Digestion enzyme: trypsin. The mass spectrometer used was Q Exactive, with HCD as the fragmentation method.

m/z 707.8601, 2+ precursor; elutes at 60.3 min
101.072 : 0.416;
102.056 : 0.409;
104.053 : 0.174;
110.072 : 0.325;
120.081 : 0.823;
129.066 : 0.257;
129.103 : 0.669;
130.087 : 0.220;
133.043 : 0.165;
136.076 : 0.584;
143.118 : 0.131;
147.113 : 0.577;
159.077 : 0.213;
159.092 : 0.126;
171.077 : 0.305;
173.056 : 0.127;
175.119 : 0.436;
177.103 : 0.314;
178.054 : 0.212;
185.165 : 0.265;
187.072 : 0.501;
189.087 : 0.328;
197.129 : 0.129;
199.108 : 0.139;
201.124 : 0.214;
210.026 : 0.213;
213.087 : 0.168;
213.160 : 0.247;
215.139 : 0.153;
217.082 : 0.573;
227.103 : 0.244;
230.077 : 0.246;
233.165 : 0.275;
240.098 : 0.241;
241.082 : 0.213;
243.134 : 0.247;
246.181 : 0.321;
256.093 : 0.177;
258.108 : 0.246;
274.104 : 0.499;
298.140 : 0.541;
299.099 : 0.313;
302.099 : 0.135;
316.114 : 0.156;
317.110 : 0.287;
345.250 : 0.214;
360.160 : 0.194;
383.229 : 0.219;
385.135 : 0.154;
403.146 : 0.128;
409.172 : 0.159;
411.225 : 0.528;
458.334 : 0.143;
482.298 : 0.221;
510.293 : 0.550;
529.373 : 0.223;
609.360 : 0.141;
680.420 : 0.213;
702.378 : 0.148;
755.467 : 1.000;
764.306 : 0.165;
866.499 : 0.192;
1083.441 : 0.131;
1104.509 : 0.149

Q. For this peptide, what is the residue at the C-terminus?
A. Lysine, written K.

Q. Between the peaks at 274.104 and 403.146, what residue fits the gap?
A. They sit 129.042 apart, and that matches glutamate (E) (residue mass 129.043).

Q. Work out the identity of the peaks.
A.
y(1): 147.11
y(2): 246.18
y(3): 345.25
y(4): 458.33
y(5): 529.37
y(7): 755.47
b(2): 217.08
b(3): 274.10
b(4): 403.15
y(1)-H2O: 129.10
y(1)-NH3: 130.09
y(8)-NH3: 866.50
b(3)-H2O: 256.09
b(4)-H2O: 385.14
a(2): 189.09
PEA internal: 298.14
DGE internal: 302.10
GEE internal: 316.11
PEAL internal: 411.23
PEALV internal: 510.29
PEALVV internal: 609.36
Imm-Q: 101.07
Imm-E: 102.06

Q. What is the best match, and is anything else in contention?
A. TDGEEQPEALVVK, 99%

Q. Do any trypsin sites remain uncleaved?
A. No site was missed.

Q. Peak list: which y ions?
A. y1, y2, y3, y4, y5 and y7.

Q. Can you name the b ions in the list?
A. b2, b3 and b4.